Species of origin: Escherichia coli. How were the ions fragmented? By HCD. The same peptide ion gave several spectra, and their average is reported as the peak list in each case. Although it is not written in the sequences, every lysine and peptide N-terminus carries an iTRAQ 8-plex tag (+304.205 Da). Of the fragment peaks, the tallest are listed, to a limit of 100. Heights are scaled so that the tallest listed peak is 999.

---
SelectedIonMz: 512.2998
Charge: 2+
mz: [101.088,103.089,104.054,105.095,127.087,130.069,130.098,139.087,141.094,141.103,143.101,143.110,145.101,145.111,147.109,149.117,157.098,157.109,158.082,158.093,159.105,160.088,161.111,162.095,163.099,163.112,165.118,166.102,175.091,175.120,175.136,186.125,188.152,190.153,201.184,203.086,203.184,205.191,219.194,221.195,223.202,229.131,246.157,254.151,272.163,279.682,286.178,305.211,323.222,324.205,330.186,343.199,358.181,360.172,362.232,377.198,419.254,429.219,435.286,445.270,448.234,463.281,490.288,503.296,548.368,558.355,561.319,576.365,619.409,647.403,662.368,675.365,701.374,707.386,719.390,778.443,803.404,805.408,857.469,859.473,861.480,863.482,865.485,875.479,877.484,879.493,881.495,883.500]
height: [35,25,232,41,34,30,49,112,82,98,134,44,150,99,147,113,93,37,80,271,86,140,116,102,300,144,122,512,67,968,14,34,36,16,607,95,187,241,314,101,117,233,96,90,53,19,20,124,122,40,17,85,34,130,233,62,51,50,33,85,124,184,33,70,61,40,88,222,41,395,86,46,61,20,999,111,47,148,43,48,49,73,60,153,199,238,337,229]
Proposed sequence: GTIAMAR
Chance of being right: 50%
Also possible: GTLAMAR (50%)
What each peak is for the first candidate:
* 104.054 = Imm-M
* 157.109 = y1-H2O+
* 158.093 = y1-NH3+
* 175.120 = y1+
* 229.131 = y2-NH3+
* 246.157 = y2+
* 286.178 = int TIA
* 305.211 = cleaved tag
* 360.172 = y3-NH3+
* 362.232 = b1+
* 377.198 = y3+
* 435.286 = a2+
* 445.270 = b2-H2O+
* 448.234 = y4+
* 463.281 = b2+
* 503.296 = precursor-H2O++
* 548.368 = a3+
* 558.355 = b3-H2O+
* 561.319 = y5+
* 576.365 = b3+
* 619.409 = a4+
* 647.403 = b4+
* 662.368 = y6+
* 778.443 = b5+